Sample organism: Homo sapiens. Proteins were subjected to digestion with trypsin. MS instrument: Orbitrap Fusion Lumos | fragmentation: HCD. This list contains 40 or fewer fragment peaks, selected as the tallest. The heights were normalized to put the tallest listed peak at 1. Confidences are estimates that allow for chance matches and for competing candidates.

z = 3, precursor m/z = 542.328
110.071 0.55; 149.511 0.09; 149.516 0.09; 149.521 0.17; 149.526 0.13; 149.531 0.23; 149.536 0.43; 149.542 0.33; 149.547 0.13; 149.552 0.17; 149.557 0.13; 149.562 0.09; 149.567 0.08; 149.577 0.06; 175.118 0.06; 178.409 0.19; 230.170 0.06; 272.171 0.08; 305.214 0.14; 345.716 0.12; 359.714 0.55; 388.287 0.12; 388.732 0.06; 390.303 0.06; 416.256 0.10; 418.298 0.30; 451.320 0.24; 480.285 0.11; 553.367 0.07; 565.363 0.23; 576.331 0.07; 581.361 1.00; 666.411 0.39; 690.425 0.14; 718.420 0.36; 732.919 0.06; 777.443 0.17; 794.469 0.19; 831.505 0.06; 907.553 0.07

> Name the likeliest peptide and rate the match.
[TMTpro]-LYHLQTNK[TMTpro] [0.99]

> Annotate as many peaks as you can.
581.361 [b2]; 359.714 [b3^2]; 110.071 [immonium H]; 666.411 [y3]; 718.420 [b3]; 418.298 [b1]; 451.320 [y1]; 565.363 [y2]; 794.469 [y4]; 777.443 [y4-17]; 305.214 [intact tag]; 690.425 [a3]; 480.285 [b5^2]; 416.256 [b4^2]; 907.553 [y5]; 553.367 [a2]; 390.303 [a1]; 388.732 [y4-18^2]; 831.505 [b4]

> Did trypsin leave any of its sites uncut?
None were missed.

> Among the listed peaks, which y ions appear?
y1, y2, y3, y4 and y5.